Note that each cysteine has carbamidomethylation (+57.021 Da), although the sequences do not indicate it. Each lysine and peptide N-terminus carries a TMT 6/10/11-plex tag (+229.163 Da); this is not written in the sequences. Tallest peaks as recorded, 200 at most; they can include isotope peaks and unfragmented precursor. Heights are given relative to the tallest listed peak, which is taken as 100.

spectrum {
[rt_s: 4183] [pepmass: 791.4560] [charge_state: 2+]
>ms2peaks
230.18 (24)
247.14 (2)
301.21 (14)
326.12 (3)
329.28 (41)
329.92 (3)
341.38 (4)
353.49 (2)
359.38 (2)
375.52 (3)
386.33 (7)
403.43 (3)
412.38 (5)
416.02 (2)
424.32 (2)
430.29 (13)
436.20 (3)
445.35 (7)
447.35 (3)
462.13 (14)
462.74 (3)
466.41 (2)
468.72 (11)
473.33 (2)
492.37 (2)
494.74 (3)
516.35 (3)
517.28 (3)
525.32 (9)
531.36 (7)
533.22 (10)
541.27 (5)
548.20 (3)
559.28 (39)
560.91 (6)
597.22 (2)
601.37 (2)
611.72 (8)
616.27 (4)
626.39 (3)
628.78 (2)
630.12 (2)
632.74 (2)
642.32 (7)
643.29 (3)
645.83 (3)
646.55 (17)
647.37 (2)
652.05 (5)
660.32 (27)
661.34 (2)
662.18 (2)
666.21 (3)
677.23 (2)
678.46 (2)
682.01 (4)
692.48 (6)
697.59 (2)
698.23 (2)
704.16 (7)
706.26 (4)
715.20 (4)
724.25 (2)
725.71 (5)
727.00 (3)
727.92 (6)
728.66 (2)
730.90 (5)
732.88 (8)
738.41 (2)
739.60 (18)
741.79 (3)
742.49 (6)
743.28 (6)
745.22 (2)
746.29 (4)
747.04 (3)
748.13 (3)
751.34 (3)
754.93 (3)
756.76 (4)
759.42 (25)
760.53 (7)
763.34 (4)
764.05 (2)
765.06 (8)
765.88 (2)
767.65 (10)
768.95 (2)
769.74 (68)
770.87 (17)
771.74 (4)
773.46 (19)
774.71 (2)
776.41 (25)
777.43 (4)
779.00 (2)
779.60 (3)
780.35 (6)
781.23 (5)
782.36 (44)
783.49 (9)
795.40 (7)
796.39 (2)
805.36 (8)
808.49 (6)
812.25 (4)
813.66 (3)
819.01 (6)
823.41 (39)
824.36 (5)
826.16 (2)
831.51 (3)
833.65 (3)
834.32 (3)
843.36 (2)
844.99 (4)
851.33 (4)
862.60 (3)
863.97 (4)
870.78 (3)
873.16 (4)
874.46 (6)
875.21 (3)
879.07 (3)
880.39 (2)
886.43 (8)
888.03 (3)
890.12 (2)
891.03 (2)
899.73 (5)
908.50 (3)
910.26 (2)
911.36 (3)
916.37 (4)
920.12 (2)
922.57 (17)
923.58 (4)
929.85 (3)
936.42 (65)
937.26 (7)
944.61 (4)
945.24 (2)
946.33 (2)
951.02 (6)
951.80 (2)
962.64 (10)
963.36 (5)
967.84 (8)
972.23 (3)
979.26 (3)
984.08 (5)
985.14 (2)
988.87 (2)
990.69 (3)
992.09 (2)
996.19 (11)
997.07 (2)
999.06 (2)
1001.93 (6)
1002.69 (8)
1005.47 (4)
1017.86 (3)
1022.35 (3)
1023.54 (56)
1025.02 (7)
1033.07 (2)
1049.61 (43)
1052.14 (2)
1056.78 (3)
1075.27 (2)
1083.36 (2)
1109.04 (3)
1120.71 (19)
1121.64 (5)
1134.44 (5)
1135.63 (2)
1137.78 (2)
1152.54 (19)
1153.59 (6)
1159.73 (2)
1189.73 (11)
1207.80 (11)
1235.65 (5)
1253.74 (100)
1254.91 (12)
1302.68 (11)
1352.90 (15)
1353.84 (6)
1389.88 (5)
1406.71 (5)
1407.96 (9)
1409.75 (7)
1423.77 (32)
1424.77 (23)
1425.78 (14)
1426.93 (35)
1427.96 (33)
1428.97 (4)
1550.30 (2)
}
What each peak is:
- a1, 301.21
- b1, 329.28
- b2, 430.29
- y4, 462.13
- a3, 531.36
- y5, 533.22
- b3-H2O, 541.27
- b3, 559.28
- b4-H2O, 642.32
- b4-H2O iso1, 643.29
- y6, 646.55
- y6 iso1, 647.37
- b4, 660.32
- b4 iso1, 661.34
- y7, 759.42
- y7 iso1, 760.53
- parent-H2O^2+, 782.36
- a5, 795.40
- b5-H2O, 805.36
- b5, 823.41
- b5 iso1, 824.36
- y8, 922.57
- y8 iso1, 923.58
- b6, 936.42
- b6 iso1, 937.26
- y9, 1023.54
- b7, 1049.61
- b8, 1120.71
- b8 iso1, 1121.64
- y10, 1152.54
- y10 iso1, 1153.59
- b9-H2O, 1189.73
- b9, 1207.80
- y11-H2O, 1235.65
- y11, 1253.74
- y11 iso1, 1254.91
- b10-H2O, 1302.68
- b11, 1407.96
Best match: VTETYLLASLSR - almost certain
PTMs: only the fixed ones
Formula: C68[13C]4H121N16[15N]O22
Matched intensity: 45%
From protein: Isoform 2 of Butyrophilin-like protein 10 (Btnl10, Q9JK39-2)
Residues: 233-244
Species: Mus musculus
Precursor neutral mass: 1580.897 Da
Residues the ladder does not order: L10-S11

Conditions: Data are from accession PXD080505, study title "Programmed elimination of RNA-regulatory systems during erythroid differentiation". Species listed for the study: Homo sapiens and Mus musculus. Experimental condition: material: sorted blood reticulocytes; method: TMT multiplexed, SPS-MS3 with FAIMS; fraction: BPRP fraction 01. enzyme=trypsin. MS2 fragmentation method: CID. The fragment scans are low resolution (about ±0.5 m/z).